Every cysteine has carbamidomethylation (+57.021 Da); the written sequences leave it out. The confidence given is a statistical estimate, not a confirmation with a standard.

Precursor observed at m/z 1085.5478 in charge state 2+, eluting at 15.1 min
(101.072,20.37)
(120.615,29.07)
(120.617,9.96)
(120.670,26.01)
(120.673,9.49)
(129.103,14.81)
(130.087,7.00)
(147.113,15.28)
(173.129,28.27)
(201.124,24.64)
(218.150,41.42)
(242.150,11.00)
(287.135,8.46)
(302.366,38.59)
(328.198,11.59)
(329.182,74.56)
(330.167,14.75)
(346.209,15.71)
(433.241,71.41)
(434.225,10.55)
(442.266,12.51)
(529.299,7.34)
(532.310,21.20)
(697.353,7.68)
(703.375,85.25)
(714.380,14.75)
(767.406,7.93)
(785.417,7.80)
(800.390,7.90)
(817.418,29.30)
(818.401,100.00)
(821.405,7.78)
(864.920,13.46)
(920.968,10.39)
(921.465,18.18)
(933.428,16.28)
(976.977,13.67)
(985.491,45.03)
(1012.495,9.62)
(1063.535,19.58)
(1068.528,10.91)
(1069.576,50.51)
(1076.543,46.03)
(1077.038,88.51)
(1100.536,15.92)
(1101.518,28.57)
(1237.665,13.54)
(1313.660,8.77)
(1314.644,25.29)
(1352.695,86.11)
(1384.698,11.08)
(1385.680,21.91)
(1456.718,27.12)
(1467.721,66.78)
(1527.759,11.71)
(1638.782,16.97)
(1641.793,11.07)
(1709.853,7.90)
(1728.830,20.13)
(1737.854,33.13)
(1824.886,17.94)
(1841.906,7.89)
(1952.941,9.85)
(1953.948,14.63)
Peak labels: 147.113 is y1+; 218.150 is y2+; 346.209 is y3+; 433.241 is y4+; 532.310 is y5+; 703.375 is y7+; 818.401 is y8+; 933.428 is y9+; 1101.518 is y11+; 1314.644 is y13+; 1385.680 is y14+; 1456.718 is y15+; 1527.759 is y16+; 1641.793 is y17+; 821.405 is y17++; 1728.830 is y18+; 864.920 is y18++; 1841.906 is y19+; 921.465 is y19++; 985.491 is y20++; 201.124 is b2+; 329.182 is b3+; 442.266 is b4+; 529.299 is b5+; 714.380 is b7+; 785.417 is b8+; 1069.576 is b11+; 1237.665 is b13+; 1352.695 is b14+; 1467.721 is b15+; 1638.782 is b17+; 1737.854 is b18+; 1824.886 is b19+; 1952.941 is b20+; 976.977 is b20++; 1012.495 is b21++; 129.103 is y1-H2O+; 130.087 is y1-NH3+; 328.198 is y3-H2O+; 800.390 is y8-H2O+; 697.353 is b7-NH3+; 767.406 is b8-H2O+; 173.129 is a2+; 1709.853 is a18+; 1076.543 is precursor-H2O++; 1077.038 is precursor-NH3++; 242.150 is int QL; 287.135 is int SQA; 101.072 is Q immonium; 1953.948 is b20+ isotope
Assignment: TVQLSNAAAGRPADN(deam)GNVSQAK
How sure: 0.99
Molecular formula: C88H148N30O34
Calculated monoisotopic mass: 2169.0774 Da
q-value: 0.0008

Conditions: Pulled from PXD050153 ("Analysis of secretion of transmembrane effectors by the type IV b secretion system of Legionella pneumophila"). The sample material stems from Legionella pneumophila. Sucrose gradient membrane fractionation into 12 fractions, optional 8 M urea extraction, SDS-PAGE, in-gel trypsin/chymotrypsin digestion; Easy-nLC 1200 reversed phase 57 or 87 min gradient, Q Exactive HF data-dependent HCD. Cleaved with trypsin. The method of fragmentation was HCD.